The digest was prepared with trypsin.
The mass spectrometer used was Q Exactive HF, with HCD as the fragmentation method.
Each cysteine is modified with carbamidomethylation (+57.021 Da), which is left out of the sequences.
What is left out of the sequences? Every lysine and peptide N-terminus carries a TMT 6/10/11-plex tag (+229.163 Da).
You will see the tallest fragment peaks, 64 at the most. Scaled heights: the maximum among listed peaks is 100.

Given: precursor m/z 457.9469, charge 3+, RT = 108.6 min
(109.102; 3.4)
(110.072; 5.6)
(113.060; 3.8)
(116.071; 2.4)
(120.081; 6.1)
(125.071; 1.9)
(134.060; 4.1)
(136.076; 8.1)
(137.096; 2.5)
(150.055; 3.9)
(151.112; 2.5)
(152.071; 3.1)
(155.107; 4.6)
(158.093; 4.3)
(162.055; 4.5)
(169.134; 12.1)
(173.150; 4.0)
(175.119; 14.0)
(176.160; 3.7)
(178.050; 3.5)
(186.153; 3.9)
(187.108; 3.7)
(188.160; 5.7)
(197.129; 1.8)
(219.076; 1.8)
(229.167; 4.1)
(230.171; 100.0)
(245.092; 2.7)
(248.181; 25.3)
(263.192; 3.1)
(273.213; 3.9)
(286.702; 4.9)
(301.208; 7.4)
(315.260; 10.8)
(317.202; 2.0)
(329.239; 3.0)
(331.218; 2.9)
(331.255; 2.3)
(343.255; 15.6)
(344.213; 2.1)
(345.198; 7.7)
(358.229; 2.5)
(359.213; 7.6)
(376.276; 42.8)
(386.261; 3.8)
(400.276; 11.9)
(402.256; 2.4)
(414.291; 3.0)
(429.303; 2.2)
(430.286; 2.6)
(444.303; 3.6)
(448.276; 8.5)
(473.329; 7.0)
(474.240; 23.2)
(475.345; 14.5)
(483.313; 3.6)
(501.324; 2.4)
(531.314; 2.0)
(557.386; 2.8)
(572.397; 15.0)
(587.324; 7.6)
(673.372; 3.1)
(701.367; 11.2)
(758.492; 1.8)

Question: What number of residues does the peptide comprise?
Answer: 8 residues in total.

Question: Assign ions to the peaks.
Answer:
y1 +K	376.276
y2 +V	475.345
y3 +P	572.397
y3 2+	286.702
b1 +E	359.213
b2 +D	474.240
b3 +L	587.324
b4 +N	701.367
a1	331.218
a4	673.372
tag ion	230.171

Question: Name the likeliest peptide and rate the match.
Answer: EDLNVPVK
Chance of being right: 99%
Also possible: none

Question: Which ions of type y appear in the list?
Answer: y1, y2 and y3.

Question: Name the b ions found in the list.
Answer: b1, b2, b3 and b4.